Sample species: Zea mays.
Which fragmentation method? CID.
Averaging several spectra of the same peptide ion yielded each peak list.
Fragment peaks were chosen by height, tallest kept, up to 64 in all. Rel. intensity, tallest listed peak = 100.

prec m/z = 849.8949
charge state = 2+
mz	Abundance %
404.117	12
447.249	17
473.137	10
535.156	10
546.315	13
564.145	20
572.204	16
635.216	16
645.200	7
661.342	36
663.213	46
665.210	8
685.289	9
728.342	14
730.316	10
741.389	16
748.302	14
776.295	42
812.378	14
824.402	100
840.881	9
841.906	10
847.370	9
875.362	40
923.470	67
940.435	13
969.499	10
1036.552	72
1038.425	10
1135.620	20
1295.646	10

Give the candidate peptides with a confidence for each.
GADC[Carbamidomethyl]C[Carbamidomethyl]VLVYDVNVSK
How sure: 99%
Runners-up: none close

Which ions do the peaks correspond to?
- y4+, 447.249
- y5+, 546.315
- y6+, 661.342
- y7+, 824.402
- y8+, 923.470
- y9+, 1036.552
- y10+, 1135.620
- y11+, 1295.646
- y12++, 728.342
- b4+, 404.117
- b5+, 564.145
- b6+, 663.213
- b7+, 776.295
- b8+, 875.362
- b9+, 1038.425
- b6-H2O+, 645.200
- a6+, 635.216
- a7+, 748.302
- a8+, 847.370
- precursor-H2O++, 840.881
- internal DC[Carbamidomethyl]C[Carbamidomethyl]V, 535.156

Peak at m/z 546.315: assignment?
The peak at m/z 546.315 is assigned to y5+, which represents the last 5 residues (VNVSK), charge 1+.